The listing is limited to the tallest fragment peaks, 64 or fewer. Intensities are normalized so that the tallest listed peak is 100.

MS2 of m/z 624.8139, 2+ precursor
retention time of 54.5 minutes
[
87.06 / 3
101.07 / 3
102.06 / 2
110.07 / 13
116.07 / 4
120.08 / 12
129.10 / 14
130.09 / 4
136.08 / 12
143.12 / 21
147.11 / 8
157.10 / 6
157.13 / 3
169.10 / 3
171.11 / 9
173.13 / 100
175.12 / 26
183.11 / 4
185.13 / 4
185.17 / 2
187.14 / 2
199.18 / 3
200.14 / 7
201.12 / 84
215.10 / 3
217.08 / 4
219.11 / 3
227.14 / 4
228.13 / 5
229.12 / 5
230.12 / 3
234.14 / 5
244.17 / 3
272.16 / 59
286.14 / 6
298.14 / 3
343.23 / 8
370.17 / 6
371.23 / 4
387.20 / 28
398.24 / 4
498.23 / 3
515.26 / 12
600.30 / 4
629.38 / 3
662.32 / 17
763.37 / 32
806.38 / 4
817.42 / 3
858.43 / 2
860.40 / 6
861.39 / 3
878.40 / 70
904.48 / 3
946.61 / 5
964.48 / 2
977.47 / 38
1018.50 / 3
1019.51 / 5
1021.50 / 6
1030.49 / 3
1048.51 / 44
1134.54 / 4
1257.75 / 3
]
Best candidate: SLAVDTFQPDR [near certain]
Calculated monoisotopic mass: 1247.6146 Da; Precursor mass error: -1.1 ppm; Explained intensity: 79%; Backbone bonds with an ion: 8 of 10; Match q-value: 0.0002; Protein match: Carbohydrate porin (F7D13_01985, A0ABX6EG17); Location: 218-228; Order taken from the database: S1-L2, P9-D10
Peaks accounted for: 173.13 = a2+ | 201.12 = b2+ | 878.40 = y7+ | 272.16 = b3+ | 1048.51 = y9+ | 977.47 = y8+ | 763.37 = y6+ | 387.20 = y3+ | 175.12 = y1+ | 143.12 = AV-CO internal | 662.32 = y5+ | 120.08 = immonium F | 515.26 = y4+ | 171.11 = AV internal | 343.23 = a4+ | 370.17 = y3-NH3+ | 286.14 = AVD internal | 860.40 = y7-H2O+ | 183.11 = b2-H2O+ | 371.23 = b4+ | 185.13 = LA internal | 217.08 = DT internal | 1030.49 = y9-H2O+ | 157.13 = LA-CO internal | 215.10 = VD internal | 101.07 = immonium Q | 244.17 = a3+ | 498.23 = y4-NH3+

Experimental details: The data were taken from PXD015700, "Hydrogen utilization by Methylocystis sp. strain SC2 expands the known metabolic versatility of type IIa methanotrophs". The material is from Methylocystis hydrogenophila. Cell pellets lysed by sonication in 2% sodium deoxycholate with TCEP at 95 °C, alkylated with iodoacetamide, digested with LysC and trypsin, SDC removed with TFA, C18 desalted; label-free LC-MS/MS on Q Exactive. Recorded for this sample: strain: SC2; material: cells. For digestion, trypsin was used. Mass spectrometer used: Q Exactive.